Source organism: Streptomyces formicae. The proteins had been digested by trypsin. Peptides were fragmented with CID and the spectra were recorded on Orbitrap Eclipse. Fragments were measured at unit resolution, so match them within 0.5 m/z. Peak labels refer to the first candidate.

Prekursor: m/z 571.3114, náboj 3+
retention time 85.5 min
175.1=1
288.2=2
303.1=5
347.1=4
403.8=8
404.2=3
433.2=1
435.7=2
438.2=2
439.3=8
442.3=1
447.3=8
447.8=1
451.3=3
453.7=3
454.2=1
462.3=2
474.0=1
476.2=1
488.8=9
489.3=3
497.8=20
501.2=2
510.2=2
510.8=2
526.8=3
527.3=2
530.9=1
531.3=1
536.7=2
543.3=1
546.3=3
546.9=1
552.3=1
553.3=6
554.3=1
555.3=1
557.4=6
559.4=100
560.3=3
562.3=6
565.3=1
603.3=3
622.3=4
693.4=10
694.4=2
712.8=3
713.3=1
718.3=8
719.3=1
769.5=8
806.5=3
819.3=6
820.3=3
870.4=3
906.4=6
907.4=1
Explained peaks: 603.3 -> y5+, 718.3 -> y6+ +D, 819.3 -> y7+ +T, 906.4 -> y8+ +S, 453.7 -> y8++, 510.2 -> y9++ +L, 622.3 -> b3+ +(tmtpro)-GLF, 693.4 -> b4+ +A, 806.5 -> b5+ +L, 497.8 -> b7++ +ST, 712.8 -> b11++, 769.5 -> b12++ +L, 488.8 -> b7-H2O++, 447.3 -> a2+ or b6++, 694.4 -> b4+ 13C, 719.3 -> y6+ 13C, 820.3 -> y7+ 13C, 907.4 -> y8+ 13C
Top candidate: (tmtpro)-GLFALSTDEDALR
P(correct): 0.99
Calculated mass: 1710.9113 Da; Mass error: +0.6 ppm; Intensity explained: 33%; From protein: Tyrosine--tRNA ligase (tyrS, A0A291Q4S8)